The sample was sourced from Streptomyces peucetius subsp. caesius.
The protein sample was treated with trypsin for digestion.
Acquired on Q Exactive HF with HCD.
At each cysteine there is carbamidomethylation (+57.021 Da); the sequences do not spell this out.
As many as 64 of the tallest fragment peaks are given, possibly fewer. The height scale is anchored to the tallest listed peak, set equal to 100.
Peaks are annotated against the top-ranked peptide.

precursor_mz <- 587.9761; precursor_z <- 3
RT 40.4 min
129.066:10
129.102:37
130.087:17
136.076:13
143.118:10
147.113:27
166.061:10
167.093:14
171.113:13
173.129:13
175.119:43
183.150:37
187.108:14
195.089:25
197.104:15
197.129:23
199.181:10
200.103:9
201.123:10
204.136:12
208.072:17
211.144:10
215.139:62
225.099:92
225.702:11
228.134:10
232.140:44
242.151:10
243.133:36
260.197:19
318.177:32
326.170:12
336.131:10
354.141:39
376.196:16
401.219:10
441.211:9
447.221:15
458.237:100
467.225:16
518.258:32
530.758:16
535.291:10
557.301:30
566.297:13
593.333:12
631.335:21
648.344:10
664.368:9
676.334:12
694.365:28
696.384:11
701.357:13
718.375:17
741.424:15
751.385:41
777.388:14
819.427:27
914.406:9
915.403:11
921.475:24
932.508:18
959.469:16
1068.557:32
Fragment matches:
143.118: int(GI-28)
167.093: int(GH-28)
171.113: int(GI)
175.119: y1
195.089: int(GH)
197.104: a2
197.129: int(VP)
215.139: int(EL-28)
225.099: b2
228.134: int(VQ)
232.140: y2
243.133: int(EL)
326.170: int(VPE)
336.131: b3-18
354.141: b3
376.196: y7^2
441.211: y4-17
458.237: y4
467.225: b4
557.301: y5
566.297: b5
648.344: y12^2
676.334: b6-18
696.384: y13-17^2
701.357: b13^2
751.385: y7
1068.557: b10
Possible peptides:
* SHELVQFGIGHVPEGR (99%)
Chemical formula: C78H120N24O23
Calculated monoisotopic mass: 1760.8958 Da
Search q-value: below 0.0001